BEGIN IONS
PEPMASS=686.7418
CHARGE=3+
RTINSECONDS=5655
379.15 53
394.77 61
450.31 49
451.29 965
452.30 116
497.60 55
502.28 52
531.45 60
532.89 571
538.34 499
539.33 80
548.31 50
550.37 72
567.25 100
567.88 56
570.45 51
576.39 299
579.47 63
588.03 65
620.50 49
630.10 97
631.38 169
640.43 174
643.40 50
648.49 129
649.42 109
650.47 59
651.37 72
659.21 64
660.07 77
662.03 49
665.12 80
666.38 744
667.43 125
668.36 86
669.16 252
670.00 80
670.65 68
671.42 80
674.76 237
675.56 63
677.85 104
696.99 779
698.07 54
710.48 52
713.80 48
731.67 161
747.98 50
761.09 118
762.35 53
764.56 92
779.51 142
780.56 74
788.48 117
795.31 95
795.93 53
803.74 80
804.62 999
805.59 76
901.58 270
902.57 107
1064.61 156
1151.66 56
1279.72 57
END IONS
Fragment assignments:
* 451.29 = y1
* 538.34 = y2
* 666.38 = y3
* 779.51 = y4
* 579.47 = y7(2+)
* 764.56 = y10(2+)
* 531.45 = b2
* 788.48 = b4
* 901.58 = b5
* 1064.61 = b6
* 532.89 = b6(2+)
* 1151.66 = b7
* 576.39 = b7(2+)
* 1279.72 = b8
* 640.43 = b8(2+)
* 696.99 = b9(2+)
* 761.09 = b10(2+)
* 804.62 = b11(2+)
* 567.25 = b7-H2O(2+)
* 631.38 = a3 or b8-H2O(2+)
* 452.30 = y1 isotope
* 539.33 = y2 isotope
* 667.43 = y3 isotope
* 780.56 = y4 isotope
* 902.57 = b5 isotope
Peptide: [+304.2071]-IIQEIYSQIQSK[+304.2071]
Confidence: 0.99
Formula: C81[13C]14H158N18[15N]4O27
Calculated monoisotopic mass: 2057.2018 Da
Matched intensity: 69%
Bonds covered: 9 of 11
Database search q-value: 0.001
Source protein: Transketolase (TKT, P29401)
Residues: 270-281
Precursor neutral mass: 2057.204 Da
Cleavage: one end was not made by the enzyme
Residues whose order the peaks leave open: I1-I2, Q3-E4

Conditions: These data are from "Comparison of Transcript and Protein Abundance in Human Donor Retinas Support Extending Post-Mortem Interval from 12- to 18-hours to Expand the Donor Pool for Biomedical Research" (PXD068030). Species: Homo sapiens. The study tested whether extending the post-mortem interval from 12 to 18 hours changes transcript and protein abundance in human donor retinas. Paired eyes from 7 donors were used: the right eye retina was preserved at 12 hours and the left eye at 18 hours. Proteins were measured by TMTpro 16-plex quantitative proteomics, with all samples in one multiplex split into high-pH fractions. Sample details: material: retina (macular punch inferior to fovea); mixed in multiplex: post-mortem interval 12 h and 18 h, 7 donors; fraction: high pH fraction 35% acetonitrile. The proteins were cleaved with trypsin. Spectra were acquired by CID fragmentation; the instrument was Orbitrap Eclipse. Fragments were measured at unit resolution, so match them within 0.5 m/z.